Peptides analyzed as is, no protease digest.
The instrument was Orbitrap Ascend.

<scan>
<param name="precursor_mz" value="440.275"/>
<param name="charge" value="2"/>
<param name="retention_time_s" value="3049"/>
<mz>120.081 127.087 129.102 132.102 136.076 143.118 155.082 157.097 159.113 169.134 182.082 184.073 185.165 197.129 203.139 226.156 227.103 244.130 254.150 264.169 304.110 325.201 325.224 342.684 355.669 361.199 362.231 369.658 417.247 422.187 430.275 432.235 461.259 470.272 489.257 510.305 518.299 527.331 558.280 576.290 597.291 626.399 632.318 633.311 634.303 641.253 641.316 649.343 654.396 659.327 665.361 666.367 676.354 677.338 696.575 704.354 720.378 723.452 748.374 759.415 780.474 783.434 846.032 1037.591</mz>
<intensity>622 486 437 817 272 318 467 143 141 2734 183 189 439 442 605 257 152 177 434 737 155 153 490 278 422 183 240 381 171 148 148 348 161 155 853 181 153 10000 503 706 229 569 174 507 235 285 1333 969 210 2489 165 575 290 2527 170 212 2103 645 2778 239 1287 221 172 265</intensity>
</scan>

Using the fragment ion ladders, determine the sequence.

Taking the precursor at m/z 440.275 with its charge of 2+, we get a neutral mass of 878.535 Da.

Take water plus a proton (19.018) as the start and read the y series from the C-terminus:
y1 132.102: +113.084 = L/I
y2 203.139: +71.037 = A
y4 430.275: +227.136 = maybe A + R, or L/I + N, or Q + V; order not shown
y5 527.331: +97.056 = P
y6 626.399: +99.068 = V
y7 723.452: +97.053 = P
y8 780.474: +57.022 = G
Taking the last y ion from MH+ leaves 99.07 = V

b ions, from the N-terminus, starting at a proton (1.007):
b? 157.097: +156.090 = maybe R, or G + V; order not shown
b? 254.150: +97.053 = P

Partial sequence: VGPVP<gap 227.136>AL. L = Leu or Ile.

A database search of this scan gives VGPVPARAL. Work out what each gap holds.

Gap 227.136 -> AR (227.138)
Calculated mass 878.534 Da; observed 878.535 Da.

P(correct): 0.99
Interpreted peaks:
527.331	y5
780.474	y8
132.102	y1
264.169	y5(2+)
723.452	y7
203.139	y2
626.399	y6
129.102	a2
254.150	b3
226.156	a3
362.231	y7(2+)
510.305	y5-NH3
325.201	int(PAR)
430.275	y4
157.097	b2